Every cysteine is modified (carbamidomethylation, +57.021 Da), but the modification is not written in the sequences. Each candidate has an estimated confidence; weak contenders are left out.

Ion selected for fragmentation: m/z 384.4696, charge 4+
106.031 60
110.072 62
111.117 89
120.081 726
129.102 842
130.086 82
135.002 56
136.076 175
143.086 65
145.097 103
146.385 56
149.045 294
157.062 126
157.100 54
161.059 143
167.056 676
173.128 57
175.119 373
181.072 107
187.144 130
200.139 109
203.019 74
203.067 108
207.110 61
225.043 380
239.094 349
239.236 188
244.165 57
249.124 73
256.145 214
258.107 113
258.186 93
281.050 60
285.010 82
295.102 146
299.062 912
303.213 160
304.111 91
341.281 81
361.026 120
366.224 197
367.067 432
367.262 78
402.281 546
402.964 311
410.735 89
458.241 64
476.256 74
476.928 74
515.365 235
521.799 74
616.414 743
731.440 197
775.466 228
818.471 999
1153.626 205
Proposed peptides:
1. AKFEQLSDTLVKR - 0.99
PTMs: none
Calculated monoisotopic mass: 1533.8515 Da
Share of listed intensity explained: 37%
Backbone bonds with an ion: 8 of 12
Source protein: Chaperone protein DnaK (dnaK, A5FGL1)
Taxon: Flavobacterium johnsoniae
Measured neutral mass: 1533.849 Da
Fragment matches: immonium F (120.081) | y1 (175.119) | b2 (200.139) | y4²⁺ (258.186) | y2 (303.213) | internal SDT (304.111) | y6²⁺ (366.224) | y3 (402.281) | b4-H2O (458.241) | y4 (515.365) | y9-NH3²⁺ (521.799) | y5 (616.414) | y6 (731.440) | y7 (818.471)

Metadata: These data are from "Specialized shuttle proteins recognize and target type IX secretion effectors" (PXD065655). The sample analysed here came from Flavobacterium johnsoniae. Experimental condition: strain: CJ1827 (streptomycin-resistant derivative of ATCC 17061); material: cell lysate; medium: Casitone Yeast Extract (CYE); extract: anti-GFP co-immunoprecipitation after DSSO cross-linking. Proteolytic enzyme: trypsin. Run on Q Exactive Plus. Processing: isotope clusters collapsed and converted to charge 1; other peaks left as measured.